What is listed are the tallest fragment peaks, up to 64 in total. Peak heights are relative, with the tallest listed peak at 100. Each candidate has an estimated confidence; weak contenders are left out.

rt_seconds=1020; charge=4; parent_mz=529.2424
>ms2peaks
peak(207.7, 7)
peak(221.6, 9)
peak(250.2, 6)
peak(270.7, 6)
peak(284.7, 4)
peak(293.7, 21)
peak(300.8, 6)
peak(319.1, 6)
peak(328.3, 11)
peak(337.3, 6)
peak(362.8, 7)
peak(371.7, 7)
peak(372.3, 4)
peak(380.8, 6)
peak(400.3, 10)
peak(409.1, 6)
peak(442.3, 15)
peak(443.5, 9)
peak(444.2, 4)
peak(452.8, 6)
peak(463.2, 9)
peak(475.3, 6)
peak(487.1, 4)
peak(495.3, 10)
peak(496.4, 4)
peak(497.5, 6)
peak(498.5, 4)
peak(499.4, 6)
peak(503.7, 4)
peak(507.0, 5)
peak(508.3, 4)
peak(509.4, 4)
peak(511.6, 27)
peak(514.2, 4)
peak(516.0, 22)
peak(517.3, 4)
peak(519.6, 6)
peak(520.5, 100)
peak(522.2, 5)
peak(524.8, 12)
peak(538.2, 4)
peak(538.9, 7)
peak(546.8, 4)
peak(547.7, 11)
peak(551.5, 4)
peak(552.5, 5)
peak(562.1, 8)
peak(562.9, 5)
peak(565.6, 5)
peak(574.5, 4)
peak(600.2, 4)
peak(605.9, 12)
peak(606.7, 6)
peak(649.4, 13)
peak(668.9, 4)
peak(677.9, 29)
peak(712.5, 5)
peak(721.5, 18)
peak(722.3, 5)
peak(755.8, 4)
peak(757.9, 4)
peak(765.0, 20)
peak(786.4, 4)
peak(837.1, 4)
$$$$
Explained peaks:
677.9  y14(2+)
293.7  b3(2+)
765.0  y16(2+)
721.5  y15(2+)
442.3  b1
649.4  y13(2+)
524.8  parent-H2O(4+)
605.9  y12(2+)
463.2  y5
221.6  b1(2+)
499.4  b2
319.1  y3
600.2  y6
786.4  y8
First choice: [TMTpro]-HGSSSGSSSSYGQ[Deamidated]HGSGSR
Conf.: probable, 95%
Formula: C77[13C]7H129N27[15N]2O35
Calculated mass: 2112.9381 Da
Explained intensity: 30%
Bonds covered: 11 of 18
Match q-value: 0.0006
Order not fixed by the main ion series: S8-Y11, G12-Q13, G15-S16, G17-R19

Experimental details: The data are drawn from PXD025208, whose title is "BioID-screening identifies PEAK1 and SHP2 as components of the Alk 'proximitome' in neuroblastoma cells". Taxonomy: Homo sapiens. Streptavidin pull-down of biotinylated proteins, on-bead LysC/trypsin digestion, TMTpro 16-plex labelling, high-pH reversed-phase fractionation into 5 fractions; nanoLC C18 on Orbitrap Fusion Lumos, SPS-MS3 reporter quantitation. Sample conditions: strain: neuroblastoma cell line expressing inducible ALK-BirA*; material: cells; extract: streptavidin pull-down of biotinylated proteins. Proteolytic enzyme: trypsin. Precursors were fragmented using CID; instrument: Orbitrap Fusion Lumos. Fragment masses are of low resolution, good to about 0.5 m/z.